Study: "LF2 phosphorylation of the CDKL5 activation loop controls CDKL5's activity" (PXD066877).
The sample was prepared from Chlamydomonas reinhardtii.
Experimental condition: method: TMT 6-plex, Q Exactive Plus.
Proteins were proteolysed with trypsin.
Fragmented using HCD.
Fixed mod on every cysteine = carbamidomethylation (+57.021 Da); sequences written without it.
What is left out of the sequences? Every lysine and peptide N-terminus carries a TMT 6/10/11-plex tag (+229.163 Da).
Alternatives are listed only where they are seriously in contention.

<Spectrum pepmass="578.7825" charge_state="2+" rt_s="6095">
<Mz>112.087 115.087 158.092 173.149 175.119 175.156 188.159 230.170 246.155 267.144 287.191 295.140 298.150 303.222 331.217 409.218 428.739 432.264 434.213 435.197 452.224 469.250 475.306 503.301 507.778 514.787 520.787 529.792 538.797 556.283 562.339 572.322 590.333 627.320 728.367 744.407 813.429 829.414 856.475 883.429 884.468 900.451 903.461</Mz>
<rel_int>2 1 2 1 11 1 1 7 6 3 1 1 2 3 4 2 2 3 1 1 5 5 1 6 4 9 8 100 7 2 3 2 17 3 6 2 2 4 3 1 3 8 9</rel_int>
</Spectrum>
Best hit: TTASPGS[Phospho]AR
Est. probability: 0.98
Modifications: phosphorylation on S7
Calculated mass: 1155.5488 Da
Error: +1.4 ppm
Matched intensity: 71%
From protein: Uncharacterized protein (CHLRE_12g511300v5, A0A2K3D2J5)
Observed mass: 1155.550 Da
Residues the ladder does not order: P5-G6
Labelled peaks:
ion	m/z
y1	175.119
y2	246.155
b1	331.217
b2	432.264
b3	503.301
b4	590.333
b6	744.407
y1-17	158.092
y5-98	469.250
y6-98	556.283
y7-98	627.320
y8-98	728.367
b4-18	572.322
b7-98	813.429
b8-98	884.468
a1	303.222
a3	475.306
a4	562.339
prec-98^2	529.792
immonium R-17	112.087
whole tag	230.170